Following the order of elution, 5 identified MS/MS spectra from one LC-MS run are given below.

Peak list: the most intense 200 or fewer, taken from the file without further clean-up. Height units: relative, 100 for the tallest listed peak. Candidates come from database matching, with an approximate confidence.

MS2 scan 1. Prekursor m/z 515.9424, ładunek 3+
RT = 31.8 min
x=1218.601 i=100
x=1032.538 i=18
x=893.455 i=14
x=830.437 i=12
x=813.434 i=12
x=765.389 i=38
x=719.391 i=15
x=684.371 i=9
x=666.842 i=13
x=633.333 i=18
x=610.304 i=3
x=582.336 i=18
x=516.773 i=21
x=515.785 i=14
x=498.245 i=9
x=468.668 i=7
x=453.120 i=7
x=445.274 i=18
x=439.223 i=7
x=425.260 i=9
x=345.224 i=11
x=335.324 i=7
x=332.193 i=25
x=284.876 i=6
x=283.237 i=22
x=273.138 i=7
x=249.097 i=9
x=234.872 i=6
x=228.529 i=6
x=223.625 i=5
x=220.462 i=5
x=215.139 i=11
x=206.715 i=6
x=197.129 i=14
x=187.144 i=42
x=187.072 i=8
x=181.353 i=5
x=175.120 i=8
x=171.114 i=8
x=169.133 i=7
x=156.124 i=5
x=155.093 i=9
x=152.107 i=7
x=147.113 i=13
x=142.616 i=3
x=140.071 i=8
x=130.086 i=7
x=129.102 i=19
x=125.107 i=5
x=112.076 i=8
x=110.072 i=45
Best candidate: LTIGEGQQHHLGGAK, probability 0.99
Labelled peaks: 110.07 Imm-H | 129.10 y1-H2O | 130.09 y1-NH3 | 147.11 y1 | 171.11 IG internal | 187.07 GE internal | 187.14 a2 | 197.13 b2-H2O | 215.14 b2 | 332.19 y4 | 445.27 y5 | 582.34 y6 | 719.39 y7 | 1032.54 y10 | 1218.60 y12

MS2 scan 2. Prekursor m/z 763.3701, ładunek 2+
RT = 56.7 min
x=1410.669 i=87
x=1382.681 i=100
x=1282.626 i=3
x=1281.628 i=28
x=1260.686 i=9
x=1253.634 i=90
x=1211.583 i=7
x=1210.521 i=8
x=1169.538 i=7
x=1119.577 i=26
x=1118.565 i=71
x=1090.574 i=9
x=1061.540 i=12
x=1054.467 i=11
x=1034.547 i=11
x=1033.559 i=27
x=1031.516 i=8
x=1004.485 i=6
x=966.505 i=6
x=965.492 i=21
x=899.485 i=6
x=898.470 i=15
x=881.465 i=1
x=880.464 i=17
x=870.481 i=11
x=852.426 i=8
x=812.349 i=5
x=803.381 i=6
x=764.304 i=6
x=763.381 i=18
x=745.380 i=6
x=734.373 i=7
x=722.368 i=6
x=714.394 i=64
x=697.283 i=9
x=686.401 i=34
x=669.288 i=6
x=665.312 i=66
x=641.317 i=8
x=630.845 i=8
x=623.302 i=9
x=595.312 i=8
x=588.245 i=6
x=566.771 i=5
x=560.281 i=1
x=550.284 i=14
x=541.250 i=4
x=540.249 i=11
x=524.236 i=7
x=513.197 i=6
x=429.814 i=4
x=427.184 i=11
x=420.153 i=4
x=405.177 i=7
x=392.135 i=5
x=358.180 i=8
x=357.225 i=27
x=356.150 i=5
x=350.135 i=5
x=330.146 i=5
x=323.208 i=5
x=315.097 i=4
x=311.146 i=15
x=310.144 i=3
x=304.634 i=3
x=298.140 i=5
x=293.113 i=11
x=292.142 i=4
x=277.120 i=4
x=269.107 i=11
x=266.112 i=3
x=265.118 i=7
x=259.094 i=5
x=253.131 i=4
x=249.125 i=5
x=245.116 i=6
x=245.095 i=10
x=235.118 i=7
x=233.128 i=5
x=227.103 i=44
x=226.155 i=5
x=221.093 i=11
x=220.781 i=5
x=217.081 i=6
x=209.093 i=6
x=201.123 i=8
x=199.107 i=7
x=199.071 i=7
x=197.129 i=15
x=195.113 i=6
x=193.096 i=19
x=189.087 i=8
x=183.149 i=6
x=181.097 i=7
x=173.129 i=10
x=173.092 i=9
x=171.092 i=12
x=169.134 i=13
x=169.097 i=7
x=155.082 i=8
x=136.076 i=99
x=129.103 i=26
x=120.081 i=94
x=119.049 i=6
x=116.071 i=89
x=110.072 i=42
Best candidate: SIRPPYPSYGYEP, probability 0.98
Labelled peaks: 116.07 y1 | 136.08 Imm-Y | 173.13 a2 | 201.12 b2 | 227.10 y2-H2O | 245.12 y2 | 350.14 GYE internal | 357.23 b3 | 358.18 PPY internal | 405.18 PSYG internal | 513.20 YGYE internal | 641.32 b11++ | 686.40 a6 | 697.28 y6-H2O | 714.39 b6 | 812.35 y7 | 870.48 a8 | 880.46 b8-H2O | 881.47 b8-H2O 13C | 898.47 b8 | 1061.54 b9 | 1090.57 a10 | 1118.57 b10 | 1119.58 b10 13C | 1253.63 a11 | 1281.63 b11 | 1282.63 b11 13C | 1382.68 a12 | 1410.67 b12

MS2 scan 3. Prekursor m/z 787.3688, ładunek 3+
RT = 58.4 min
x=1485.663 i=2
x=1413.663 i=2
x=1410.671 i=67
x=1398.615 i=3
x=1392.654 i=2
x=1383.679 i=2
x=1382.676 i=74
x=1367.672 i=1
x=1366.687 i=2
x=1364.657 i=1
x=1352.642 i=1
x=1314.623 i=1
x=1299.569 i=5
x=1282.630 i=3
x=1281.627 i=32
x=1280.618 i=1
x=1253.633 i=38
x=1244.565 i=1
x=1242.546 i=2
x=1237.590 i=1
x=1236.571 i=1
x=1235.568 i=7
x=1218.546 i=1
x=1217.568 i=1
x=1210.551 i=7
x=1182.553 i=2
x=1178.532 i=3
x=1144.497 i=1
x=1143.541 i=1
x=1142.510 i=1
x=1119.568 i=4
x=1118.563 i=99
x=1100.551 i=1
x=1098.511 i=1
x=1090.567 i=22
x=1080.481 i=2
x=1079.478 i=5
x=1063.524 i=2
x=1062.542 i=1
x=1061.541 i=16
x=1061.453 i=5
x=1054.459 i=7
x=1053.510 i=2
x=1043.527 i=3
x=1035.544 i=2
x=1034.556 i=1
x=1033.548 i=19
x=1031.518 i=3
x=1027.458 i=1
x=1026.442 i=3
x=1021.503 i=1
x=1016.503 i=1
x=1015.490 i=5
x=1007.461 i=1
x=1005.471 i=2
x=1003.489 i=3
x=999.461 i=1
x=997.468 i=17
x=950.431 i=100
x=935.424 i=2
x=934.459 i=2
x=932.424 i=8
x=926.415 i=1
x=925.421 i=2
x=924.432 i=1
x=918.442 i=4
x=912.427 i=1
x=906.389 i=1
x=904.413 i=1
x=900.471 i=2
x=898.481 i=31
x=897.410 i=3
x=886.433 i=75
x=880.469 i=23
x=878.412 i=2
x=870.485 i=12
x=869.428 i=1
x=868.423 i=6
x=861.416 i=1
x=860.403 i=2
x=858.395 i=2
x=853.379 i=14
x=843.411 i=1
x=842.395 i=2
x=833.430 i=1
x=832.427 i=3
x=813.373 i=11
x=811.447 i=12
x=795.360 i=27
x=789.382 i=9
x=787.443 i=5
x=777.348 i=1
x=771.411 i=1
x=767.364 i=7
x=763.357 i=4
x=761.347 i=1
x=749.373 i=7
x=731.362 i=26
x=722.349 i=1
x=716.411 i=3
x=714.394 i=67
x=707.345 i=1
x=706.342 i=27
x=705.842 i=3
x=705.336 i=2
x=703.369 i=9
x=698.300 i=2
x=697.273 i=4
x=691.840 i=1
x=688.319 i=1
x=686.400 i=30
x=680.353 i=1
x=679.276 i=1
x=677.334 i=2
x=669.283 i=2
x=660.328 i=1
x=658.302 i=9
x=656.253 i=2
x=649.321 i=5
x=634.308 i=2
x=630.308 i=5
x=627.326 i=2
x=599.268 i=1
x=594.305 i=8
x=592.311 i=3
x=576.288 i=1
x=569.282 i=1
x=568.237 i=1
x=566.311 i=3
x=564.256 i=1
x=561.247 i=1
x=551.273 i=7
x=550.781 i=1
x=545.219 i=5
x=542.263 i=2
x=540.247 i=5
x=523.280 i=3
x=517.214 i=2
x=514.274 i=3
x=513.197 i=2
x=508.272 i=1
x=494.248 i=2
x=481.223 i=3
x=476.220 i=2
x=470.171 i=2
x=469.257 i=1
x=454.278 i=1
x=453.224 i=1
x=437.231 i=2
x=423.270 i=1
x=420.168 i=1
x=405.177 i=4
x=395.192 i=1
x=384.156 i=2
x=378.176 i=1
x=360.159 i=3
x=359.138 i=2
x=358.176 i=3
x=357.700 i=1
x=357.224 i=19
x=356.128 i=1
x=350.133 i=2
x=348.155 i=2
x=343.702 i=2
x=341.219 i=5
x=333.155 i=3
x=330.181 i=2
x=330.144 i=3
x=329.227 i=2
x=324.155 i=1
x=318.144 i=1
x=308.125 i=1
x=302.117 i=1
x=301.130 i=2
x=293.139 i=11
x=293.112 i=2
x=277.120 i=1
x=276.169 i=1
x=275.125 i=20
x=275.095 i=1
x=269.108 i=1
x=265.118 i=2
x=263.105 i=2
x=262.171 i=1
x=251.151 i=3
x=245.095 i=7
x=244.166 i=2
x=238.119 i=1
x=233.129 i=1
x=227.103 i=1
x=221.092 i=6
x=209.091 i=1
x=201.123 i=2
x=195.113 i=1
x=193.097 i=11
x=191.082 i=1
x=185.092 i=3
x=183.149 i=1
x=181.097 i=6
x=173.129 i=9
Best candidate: SIRPPYPSYGYEPM(ox)GGWLHH, probability 0.99
Labelled peaks: 173.13 a2 | 185.09 PS internal | 193.10 YG-CO internal | 195.11 PP internal | 201.12 b2 | 209.09 EP-H2O internal | 221.09 YG internal | 227.10 EP internal | 245.10 PM(ox) internal | 251.15 LH internal | 265.12 YE-CO internal | 275.13 y2-H2O | 276.17 b5++ | 293.11 YE internal | 293.14 y2 | 301.13 GGW internal | 302.12 PM(ox)G internal | 308.13 SYG internal | 329.23 a3 | 330.14 YPS-H2O internal | 348.16 YPS internal | 350.13 GYE internal | 357.22 b3 | 357.70 b6++ | 358.18 PPY internal | 359.14 PM(ox)GG internal | 384.16 YGY internal | 405.18 PSYG internal | 437.23 WLH internal | 454.28 b4 | 494.25 GWLH internal | 513.20 YGYE internal | 540.25 y9++ | 542.26 PPYPS internal | 545.22 PM(ox)GGW internal | 550.78 b10-H2O++ | 551.27 b10-NH3++ | 568.24 PSYGY internal | 649.32 y5 | 658.30 PM(ox)GGWL internal | 686.40 a6 | 705.84 b12++ | 706.34 y6 | 707.35 y6 13C | 714.39 b6 | 789.38 y7-CH4SO | 811.45 b7 | 853.38 y7 | 870.49 a8 | 880.47 b8-H2O | 886.43 y8-CH4SO | 898.48 b8 | 950.43 y8 | 1033.55 a9 | 1034.56 a9 13C | 1043.53 b9-H2O | 1061.45 y9-H2O | 1061.54 b9 | 1062.54 b9 13C | 1079.48 y9 | 1080.48 y9 13C | 1090.57 a10 | 1100.55 b10-H2O | 1118.56 b10 | 1119.57 b10 13C | 1178.53 y10-CH4SO | 1235.57 y11-CH4SO | 1236.57 y11-CH4SO 13C | 1242.55 y10 | 1253.63 a11 | 1281.63 b11 | 1282.63 b11 13C | 1299.57 y11 | 1382.68 a12 | 1383.68 a12 13C | 1392.65 b12-H2O | 1410.67 b12 | 1485.66 y13-CH4SO

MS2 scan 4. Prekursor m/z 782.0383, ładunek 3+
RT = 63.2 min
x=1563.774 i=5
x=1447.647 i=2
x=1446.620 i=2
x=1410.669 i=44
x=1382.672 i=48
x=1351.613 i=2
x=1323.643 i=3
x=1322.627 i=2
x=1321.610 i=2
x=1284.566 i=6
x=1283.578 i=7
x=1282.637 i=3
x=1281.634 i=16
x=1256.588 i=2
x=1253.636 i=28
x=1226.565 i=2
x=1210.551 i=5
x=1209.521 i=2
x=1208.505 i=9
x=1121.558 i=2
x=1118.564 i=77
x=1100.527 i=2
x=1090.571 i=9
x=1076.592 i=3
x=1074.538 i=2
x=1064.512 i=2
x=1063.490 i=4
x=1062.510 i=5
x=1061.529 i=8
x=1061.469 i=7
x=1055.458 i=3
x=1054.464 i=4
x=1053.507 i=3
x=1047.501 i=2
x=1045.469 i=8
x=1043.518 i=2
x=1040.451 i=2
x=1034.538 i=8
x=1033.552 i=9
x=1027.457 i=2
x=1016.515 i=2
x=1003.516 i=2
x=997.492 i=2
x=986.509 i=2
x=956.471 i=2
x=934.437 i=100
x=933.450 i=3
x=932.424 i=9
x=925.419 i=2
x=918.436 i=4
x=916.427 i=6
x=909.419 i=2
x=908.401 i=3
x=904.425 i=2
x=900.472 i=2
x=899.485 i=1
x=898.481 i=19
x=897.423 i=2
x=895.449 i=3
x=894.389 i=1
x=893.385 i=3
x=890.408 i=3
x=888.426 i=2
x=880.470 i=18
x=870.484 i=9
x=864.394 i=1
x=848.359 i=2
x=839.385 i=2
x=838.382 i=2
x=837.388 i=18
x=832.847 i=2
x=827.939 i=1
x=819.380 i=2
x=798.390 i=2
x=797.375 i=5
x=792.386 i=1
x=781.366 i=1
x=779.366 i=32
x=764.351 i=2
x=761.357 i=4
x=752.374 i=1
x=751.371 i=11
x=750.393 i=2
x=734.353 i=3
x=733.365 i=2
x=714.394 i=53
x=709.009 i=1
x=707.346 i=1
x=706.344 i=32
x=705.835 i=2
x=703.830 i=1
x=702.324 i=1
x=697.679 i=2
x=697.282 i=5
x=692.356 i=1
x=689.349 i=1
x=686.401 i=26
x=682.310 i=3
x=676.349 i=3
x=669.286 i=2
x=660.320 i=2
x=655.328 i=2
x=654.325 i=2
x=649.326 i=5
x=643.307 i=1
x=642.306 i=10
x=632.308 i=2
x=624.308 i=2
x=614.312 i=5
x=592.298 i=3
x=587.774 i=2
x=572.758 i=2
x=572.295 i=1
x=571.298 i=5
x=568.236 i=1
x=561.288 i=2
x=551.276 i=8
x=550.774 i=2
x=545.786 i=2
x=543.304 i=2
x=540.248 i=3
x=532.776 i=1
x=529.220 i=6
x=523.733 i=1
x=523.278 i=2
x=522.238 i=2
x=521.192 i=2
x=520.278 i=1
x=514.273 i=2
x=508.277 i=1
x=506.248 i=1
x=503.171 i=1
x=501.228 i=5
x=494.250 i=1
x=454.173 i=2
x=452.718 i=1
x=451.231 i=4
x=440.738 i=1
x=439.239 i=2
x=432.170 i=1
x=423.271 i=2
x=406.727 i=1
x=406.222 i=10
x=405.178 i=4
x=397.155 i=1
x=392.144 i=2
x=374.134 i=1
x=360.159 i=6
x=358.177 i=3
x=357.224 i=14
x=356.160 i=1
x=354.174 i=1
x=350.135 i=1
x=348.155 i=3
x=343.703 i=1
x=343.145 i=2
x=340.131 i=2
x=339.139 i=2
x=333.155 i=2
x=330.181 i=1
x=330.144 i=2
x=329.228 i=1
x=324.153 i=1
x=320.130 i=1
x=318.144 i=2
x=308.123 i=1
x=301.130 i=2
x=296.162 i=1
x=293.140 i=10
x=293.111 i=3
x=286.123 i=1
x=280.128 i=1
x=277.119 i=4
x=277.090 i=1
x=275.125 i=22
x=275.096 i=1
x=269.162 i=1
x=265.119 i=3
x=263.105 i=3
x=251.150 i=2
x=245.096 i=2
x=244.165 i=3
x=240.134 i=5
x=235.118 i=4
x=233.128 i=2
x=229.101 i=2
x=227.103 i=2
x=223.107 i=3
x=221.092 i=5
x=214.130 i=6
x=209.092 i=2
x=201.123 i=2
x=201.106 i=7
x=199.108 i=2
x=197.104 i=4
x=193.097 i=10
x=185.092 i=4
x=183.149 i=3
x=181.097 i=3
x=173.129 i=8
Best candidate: SIRPPYPSYGYEPMGGWLHH, probability 0.99
Labelled peaks: 173.13 a2 | 185.09 PS internal | 193.10 YG-CO internal | 199.11 EP-CO internal | 201.11 PM-CO internal | 201.12 b2 | 209.09 EP-H2O internal | 221.09 YG internal | 227.10 EP internal | 229.10 PM internal | 251.15 LH internal | 265.12 YE-CO internal | 275.13 y2-H2O | 286.12 PMG internal | 293.11 YE internal | 293.14 y2 | 301.13 GGW internal | 308.12 SYG internal | 329.23 a3 | 330.14 YPS-H2O internal | 343.15 PMGG internal | 348.16 YPS internal | 350.14 GYE internal | 357.22 b3 | 358.18 PPY internal | 405.18 PSYG internal | 406.22 y3 | 432.17 MGGW internal | 440.74 b8-H2O++ | 494.25 GWLH internal | 529.22 PMGGW internal | 550.77 b10-H2O++ | 551.28 b10-NH3++ | 592.30 y4 | 632.31 b11-H2O++ | 642.31 PMGGWL internal | 643.31 PMGGWL internal 13C | 649.33 y5 | 686.40 a6 | 697.28 PSYGYE internal | 705.84 b12++ | 706.34 y6 | 707.35 y6 13C | 714.39 b6 | 837.39 y7 | 870.48 a8 | 880.47 b8-H2O | 898.48 b8 | 899.49 b8 13C | 934.44 y8 | 1033.55 a9 | 1043.52 b9-H2O | 1045.47 y9-H2O | 1061.53 b9 | 1063.49 y9 | 1090.57 a10 | 1118.56 b10 | 1226.57 y10 | 1253.64 a11 | 1281.63 b11 | 1282.64 b11 13C | 1283.58 y11 | 1382.67 a12 | 1410.67 b12 | 1446.62 y12

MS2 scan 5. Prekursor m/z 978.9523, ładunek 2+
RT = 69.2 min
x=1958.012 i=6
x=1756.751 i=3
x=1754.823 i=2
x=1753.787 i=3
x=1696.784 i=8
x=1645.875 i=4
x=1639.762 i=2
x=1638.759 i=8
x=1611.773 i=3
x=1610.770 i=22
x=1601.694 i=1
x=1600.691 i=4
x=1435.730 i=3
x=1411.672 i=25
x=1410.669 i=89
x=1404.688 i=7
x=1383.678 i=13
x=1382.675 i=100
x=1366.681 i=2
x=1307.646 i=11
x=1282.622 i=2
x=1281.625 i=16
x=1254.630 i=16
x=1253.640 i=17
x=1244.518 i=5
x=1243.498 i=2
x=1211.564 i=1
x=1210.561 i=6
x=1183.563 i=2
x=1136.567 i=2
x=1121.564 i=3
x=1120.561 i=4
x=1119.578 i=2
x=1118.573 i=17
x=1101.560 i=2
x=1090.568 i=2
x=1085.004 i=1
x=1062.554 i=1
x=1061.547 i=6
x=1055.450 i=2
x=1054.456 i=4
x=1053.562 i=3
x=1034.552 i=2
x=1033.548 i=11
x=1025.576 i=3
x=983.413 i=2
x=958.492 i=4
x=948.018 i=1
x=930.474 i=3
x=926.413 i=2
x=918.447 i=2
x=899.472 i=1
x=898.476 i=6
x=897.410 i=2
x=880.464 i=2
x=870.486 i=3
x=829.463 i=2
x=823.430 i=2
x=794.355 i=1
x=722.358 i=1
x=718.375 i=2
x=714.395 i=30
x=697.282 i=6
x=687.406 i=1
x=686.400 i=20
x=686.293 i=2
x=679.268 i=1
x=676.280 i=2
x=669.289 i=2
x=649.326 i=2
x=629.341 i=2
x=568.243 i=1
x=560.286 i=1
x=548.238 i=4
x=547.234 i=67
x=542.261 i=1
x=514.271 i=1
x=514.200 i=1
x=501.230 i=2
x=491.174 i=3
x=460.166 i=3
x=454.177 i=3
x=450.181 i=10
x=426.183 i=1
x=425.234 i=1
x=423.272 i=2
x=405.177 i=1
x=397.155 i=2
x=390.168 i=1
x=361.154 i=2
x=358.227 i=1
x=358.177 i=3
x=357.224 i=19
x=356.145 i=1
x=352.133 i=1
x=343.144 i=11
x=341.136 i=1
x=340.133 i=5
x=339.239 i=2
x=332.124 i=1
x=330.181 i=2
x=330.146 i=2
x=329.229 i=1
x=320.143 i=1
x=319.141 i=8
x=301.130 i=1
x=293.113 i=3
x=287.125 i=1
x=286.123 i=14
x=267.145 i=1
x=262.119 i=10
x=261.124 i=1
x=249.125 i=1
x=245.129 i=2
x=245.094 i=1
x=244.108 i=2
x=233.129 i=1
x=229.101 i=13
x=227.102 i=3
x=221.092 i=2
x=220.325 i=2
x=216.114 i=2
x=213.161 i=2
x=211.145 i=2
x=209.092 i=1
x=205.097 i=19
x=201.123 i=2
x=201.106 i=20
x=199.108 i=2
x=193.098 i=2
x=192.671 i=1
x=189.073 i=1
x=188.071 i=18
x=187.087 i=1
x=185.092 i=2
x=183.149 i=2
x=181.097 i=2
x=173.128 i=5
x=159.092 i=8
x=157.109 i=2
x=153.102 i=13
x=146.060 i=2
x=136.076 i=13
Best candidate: SIRPPYPSYGYEPMGGW, probability 0.99
Labelled peaks: 136.08 Imm-Y | 159.09 Imm-W | 173.13 a2 | 185.09 PS internal | 187.09 y1-H2O | 193.10 YG-CO internal | 199.11 EP-CO internal | 201.11 PM-CO internal | 201.12 b2 | 205.10 y1 | 209.09 EP-H2O internal | 221.09 YG internal | 227.10 EP internal | 229.10 PM internal | 233.13 PY-CO internal | 244.11 y2-H2O | 261.12 PY internal | 262.12 y2 | 286.12 PMG internal | 287.13 PMG internal 13C | 293.11 YE internal | 301.13 y3-H2O | 319.14 y3 | 320.14 y3 13C | 329.23 a3 | 343.14 PMGG internal | 357.22 b3 | 358.18 PPY internal | 358.23 b3 13C | 390.17 YEP internal | 405.18 PSYG internal | 450.18 y4 | 542.26 PPYPS internal | 547.23 y5 | 548.24 y5 13C | 568.24 PSYGY internal | 676.28 y6 | 686.40 a6 | 687.41 a6 13C | 697.28 PSYGYE internal | 714.40 b6 | 870.49 a8 | 880.46 b8-H2O | 898.48 b8 | 899.47 b8 13C | 1033.55 a9 | 1034.55 a9 13C | 1061.55 b9 | 1062.55 b9 13C | 1090.57 a10 | 1118.57 b10 | 1119.58 b10 13C | 1243.50 y11 | 1253.64 a11 | 1281.63 b11 | 1282.62 b11 13C | 1382.68 a12 | 1383.68 a12 13C | 1410.67 b12 | 1411.67 b12 13C | 1600.69 y14 | 1601.69 y14 13C | 1610.77 a14 | 1611.77 a14 13C | 1638.76 b14 | 1639.76 b14 13C

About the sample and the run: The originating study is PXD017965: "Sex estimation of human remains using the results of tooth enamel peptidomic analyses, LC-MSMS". In terms of species, the sample is from Homo sapiens. Experimental condition: material: tooth enamel (archaeological remains). No enzymatic digestion preceded the measurement of these peptides. Measured on Q Exactive.